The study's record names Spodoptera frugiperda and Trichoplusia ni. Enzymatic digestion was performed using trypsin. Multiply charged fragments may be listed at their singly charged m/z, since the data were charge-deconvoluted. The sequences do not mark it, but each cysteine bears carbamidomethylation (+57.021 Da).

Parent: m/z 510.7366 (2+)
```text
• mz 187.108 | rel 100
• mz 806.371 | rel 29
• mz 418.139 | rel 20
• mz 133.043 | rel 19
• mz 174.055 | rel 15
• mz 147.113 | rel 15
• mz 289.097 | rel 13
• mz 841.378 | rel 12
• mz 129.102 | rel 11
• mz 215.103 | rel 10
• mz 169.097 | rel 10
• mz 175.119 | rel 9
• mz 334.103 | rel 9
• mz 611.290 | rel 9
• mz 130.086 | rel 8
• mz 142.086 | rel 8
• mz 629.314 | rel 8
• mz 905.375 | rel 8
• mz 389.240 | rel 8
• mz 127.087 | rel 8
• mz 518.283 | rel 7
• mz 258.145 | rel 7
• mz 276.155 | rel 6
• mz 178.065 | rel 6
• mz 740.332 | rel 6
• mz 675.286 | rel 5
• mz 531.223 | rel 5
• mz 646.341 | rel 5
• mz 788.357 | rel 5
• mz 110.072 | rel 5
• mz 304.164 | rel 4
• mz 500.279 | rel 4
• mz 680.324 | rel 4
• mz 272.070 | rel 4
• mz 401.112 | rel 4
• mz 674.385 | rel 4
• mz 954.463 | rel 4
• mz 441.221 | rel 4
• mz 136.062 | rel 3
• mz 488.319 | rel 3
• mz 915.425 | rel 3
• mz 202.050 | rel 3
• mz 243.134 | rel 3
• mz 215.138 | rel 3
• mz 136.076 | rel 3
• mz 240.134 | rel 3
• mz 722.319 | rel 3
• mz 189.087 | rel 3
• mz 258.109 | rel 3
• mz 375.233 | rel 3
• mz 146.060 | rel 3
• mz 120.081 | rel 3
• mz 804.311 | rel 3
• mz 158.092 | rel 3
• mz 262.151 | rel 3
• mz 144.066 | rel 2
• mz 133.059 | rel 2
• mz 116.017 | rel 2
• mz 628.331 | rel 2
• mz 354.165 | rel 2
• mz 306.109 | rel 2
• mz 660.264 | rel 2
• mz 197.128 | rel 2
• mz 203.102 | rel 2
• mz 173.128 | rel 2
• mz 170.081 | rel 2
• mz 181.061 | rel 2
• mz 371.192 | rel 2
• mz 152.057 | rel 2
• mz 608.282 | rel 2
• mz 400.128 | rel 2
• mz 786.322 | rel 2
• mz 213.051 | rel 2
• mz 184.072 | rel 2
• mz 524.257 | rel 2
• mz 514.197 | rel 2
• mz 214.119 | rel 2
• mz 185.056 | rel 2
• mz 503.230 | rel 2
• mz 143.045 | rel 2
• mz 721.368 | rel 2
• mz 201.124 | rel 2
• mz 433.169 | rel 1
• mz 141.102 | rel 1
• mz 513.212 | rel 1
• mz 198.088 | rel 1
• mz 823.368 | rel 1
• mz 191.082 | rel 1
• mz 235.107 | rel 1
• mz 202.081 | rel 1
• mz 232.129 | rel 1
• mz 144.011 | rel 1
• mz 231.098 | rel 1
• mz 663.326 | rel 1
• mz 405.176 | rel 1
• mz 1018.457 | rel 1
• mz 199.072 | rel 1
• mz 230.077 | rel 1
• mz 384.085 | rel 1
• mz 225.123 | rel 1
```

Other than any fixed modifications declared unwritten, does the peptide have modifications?
No.

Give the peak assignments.
147.113 y(1)
276.155 y(2)
389.240 y(3)
518.283 y(4)
646.341 y(5)
806.371 y(6)
215.103 b(2)
129.102 y(1)-18
130.086 y(1)-17
258.145 y(2)-18
628.331 y(5)-18
629.314 y(5)-17
788.357 y(6)-18
187.108 a(2)
371.192 internal QEL
400.128 internal CQE-18
418.139 internal CQE
531.223 internal CQEL
133.043 C(cam) immonium

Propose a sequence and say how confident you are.
DVCQELEK (0.99)

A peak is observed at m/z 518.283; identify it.
The ion observed at m/z 518.283 is y(4). It represents the last 4 residues (ELEK), charge 1+.

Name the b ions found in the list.
b2.

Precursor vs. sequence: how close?
Expected m/z 510.7370; deviation -0.7 ppm.